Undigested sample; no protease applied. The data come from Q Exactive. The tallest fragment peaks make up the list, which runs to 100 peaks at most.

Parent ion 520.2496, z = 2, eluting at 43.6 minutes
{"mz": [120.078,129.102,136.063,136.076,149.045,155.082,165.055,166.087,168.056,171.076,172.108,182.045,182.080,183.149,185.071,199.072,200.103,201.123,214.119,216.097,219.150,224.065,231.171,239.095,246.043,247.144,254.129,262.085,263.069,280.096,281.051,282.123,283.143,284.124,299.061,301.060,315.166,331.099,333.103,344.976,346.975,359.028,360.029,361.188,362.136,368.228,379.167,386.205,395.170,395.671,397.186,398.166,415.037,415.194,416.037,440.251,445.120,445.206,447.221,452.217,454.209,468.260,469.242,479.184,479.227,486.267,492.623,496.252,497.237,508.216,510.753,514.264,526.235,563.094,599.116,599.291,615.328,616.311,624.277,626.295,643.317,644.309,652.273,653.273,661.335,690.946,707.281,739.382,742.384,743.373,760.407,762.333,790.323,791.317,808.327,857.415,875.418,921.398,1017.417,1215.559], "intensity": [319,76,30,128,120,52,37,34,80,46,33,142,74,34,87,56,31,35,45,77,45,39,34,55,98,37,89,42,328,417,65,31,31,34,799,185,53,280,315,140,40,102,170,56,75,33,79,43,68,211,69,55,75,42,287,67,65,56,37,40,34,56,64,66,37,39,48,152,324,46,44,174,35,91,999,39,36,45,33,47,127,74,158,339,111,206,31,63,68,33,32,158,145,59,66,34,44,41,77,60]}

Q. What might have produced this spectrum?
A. QATNVFVNM[Oxidation] [secure, 99%]

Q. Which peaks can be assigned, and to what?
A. imm F 120.08, a2 172.11, b2 200.10, y2-CH4SO 216.10, y2-H2O 262.09, y2-NH3 263.07, y2 280.10, b3-H2O 283.14, b3-NH3 284.12, y3-CH4SO 315.17, internal-NVF 361.19, y3-NH3 362.14, y3 379.17, internal-ATNV 386.21, b4-H2O 397.19, b4-NH3 398.17, b4 415.19, a5 486.27, b5-H2O 496.25, b5-NH3 497.24, b5 514.26, y4 526.24, b6-H2O 643.32, b6-NH3 644.31, b6 661.34, b7-H2O 742.38, b7-NH3 743.37, b7 760.41, b8-NH3 857.42

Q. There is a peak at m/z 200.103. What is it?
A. The peak at m/z 200.103 belongs to b2, i.e. the first 2 residues (QA), charge 1+.

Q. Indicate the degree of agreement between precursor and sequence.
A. Taking 520.2475 as the calculated m/z, the error equals +4.1 ppm.